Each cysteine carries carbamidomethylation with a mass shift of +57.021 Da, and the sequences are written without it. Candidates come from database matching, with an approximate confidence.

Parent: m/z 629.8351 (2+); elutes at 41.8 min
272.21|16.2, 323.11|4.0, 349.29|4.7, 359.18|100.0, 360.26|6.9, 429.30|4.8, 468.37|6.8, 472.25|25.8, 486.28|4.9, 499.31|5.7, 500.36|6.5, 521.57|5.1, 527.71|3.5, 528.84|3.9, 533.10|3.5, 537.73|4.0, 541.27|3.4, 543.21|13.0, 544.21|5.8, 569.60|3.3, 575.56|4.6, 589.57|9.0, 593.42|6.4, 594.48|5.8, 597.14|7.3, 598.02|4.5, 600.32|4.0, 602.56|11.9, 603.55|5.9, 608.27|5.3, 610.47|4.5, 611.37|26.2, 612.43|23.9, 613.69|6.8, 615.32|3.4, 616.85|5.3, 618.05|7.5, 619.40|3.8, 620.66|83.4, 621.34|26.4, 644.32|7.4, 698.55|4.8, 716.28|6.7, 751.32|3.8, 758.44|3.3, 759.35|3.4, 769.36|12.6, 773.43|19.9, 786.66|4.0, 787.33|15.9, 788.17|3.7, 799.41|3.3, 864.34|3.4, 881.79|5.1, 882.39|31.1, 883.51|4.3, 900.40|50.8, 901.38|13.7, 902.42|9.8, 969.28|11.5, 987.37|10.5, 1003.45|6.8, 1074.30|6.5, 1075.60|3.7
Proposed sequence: LAATEETAISPR, probability 0.99
Modified residues: none; Elemental formula: C53H91N15O20; Error: -0.7 ppm; Backbone bonds with an ion: 9 of 11; Neutral mass: 1257.656 Da
Ion assignments: [(272.21, "y2+"), (359.18, "y3+"), (360.26, "y3+ isotope"), (472.25, "y4+"), (486.28, "b5+"), (537.73, "y10++"), (543.21, "y5+"), (544.21, "y5+ isotope"), (615.32, "b6+"), (620.66, "precursor-H2O++"), (644.32, "y6+"), (716.28, "b7+"), (759.35, "a8+"), (769.36, "b8-H2O+"), (773.43, "y7+"), (787.33, "b8+"), (788.17, "b8+ isotope"), (882.39, "b9-H2O+"), (883.51, "b9-H2O+ isotope"), (900.40, "b9+"), (901.38, "b9+ isotope"), (902.42, "y8+"), (987.37, "b10+"), (1003.45, "y9+")]

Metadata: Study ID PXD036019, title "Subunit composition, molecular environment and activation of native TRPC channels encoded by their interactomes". Species in the dataset: Mus musculus and Rattus norvegicus. Recorded for this sample: material: brain plasma membrane-enriched fraction; extract: solubilised in ComplexioLyte CL-91. Protease used: trypsin. Low-resolution MS/MS; allow 0.5 m/z on fragment masses.